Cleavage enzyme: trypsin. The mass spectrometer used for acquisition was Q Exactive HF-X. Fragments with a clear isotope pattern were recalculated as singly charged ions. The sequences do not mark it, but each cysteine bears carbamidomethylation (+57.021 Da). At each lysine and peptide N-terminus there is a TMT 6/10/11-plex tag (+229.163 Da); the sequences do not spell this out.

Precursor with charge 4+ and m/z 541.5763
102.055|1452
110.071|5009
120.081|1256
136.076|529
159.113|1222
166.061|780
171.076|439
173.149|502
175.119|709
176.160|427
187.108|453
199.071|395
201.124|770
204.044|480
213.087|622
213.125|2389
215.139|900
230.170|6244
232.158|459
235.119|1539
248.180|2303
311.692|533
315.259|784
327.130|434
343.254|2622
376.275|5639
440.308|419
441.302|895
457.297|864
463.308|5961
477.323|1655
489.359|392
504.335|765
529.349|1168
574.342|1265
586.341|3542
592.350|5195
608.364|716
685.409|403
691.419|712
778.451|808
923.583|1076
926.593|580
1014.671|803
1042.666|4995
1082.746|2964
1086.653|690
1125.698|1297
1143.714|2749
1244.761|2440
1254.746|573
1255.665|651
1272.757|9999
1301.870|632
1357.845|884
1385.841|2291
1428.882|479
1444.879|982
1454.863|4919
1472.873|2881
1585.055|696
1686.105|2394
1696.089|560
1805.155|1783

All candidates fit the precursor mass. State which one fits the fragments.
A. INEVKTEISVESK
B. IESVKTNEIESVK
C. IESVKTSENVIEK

Choice A (INEVKTEISVESK). Per candidate, the matched b and y ions number 15 for A, 4 for B and 2 for C.

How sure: near certain, 99%
Identified fragments:
1272.757: b_7
230.170: intact tag
463.308: y_2
376.275: y_1
592.350: y_3
1042.666: b_5
1454.863: b_9-18
586.341: b_3
1472.873: b_9
1143.714: b_6
343.254: b_1
1244.761: a_7
1385.841: b_8
102.055: Imm-E
1125.698: b_6-18
574.342: y_3-18
159.113: int SV-28
1444.879: a_9
1357.845: a_8
457.297: b_2
778.451: y_5
1014.671: a_5
315.259: a_1
201.124: int IS
691.419: y_4
1254.746: b_7-18
232.158: y_2^2
187.108: int SV
685.409: b_4